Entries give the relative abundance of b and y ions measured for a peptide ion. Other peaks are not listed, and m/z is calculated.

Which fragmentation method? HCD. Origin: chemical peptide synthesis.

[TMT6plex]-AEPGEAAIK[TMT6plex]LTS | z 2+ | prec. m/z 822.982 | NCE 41
<pre>
430.250 = 100 <b2>
301.207 = 58 <b1>
855.441 = 51 <b7>
663.395 = 40 <b9++>
713.367 = 35 <b5>
784.404 = 35 <b6>
677.440 = 34 <y4>
1215.715 = 34 <y10>
968.525 = 25 <b8>
790.524 = 15 <y5>
861.561 = 13 <y6>
932.598 = 11 <y7>
719.937 = 10 <b10++>
584.324 = 7 <b4>
770.461 = 6 <b11++>
527.303 = 5 <b3>
1118.662 = 5 <y9>
1344.757 = 5 <y11>
1061.640 = 4 <y8>
</pre>

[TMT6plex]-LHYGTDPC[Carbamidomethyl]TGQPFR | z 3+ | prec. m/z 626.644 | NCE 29
<pre>
458.740 = 100 <b6++>
962.451 = 64 <y8>
481.729 = 56 <y8++>
916.473 = 40 <b6>
480.313 = 28 <b2>
705.368 = 27 <y6>
604.320 = 18 <y5>
865.398 = 18 <y7>
419.240 = 17 <y3>
350.703 = 12 <b4++>
322.187 = 8 <y2>
587.282 = 7 <b8++>
175.119 = 6 <y1>
401.226 = 6 <b5++>
643.377 = 6 <b3>
240.660 = 5 <b2++>
343.254 = 5 <b1>
801.446 = 5 <b5>
1077.478 = 5 <y9>
507.266 = 2 <b7++>
539.243 = 2 <y9++>
547.299 = 2 <y4>
700.398 = 2 <b4>
730.346 = 2 <b11++>
1235.547 = 2 <y11>
</pre>

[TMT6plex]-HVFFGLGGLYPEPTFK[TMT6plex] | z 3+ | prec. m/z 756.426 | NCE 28
<pre>
522.795 = 100 <b8++>
947.540 = 54 <y6>
721.445 = 44 <y4>
361.226 = 42 <y4++>
474.274 = 36 <y6++>
579.337 = 30 <b9++>
555.805 = 20 <y7++>
494.284 = 16 <b7++>
1157.667 = 13 <b9>
1320.730 = 13 <b10>
465.774 = 10 <b6++>
1044.583 = 10 <b8>
409.232 = 9 <b5++>
376.276 = 6 <y1>
660.869 = 6 <b10++>
466.298 = 5 <b2>
613.366 = 4 <b3>
624.392 = 4 <y3>
817.456 = 4 <b5>
850.487 = 4 <y5>
930.540 = 4 <b6>
1110.603 = 4 <y7>
760.434 = 3 <b4>
367.229 = 2 <b1>
987.561 = 2 <b7>
380.721 = 1 <b4++>
773.916 = 1 <b12++>
</pre>

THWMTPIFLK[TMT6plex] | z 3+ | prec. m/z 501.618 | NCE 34
<pre>
376.276 = 100 <y1>
489.360 = 72 <y2>
636.428 = 70 <y3>
657.281 = 28 <b5>
425.193 = 21 <b3>
239.114 = 20 <b2>
867.418 = 15 <b7>
556.234 = 9 <b4>
377.671 = 6 <b6++>
754.334 = 5 <b6>
</pre>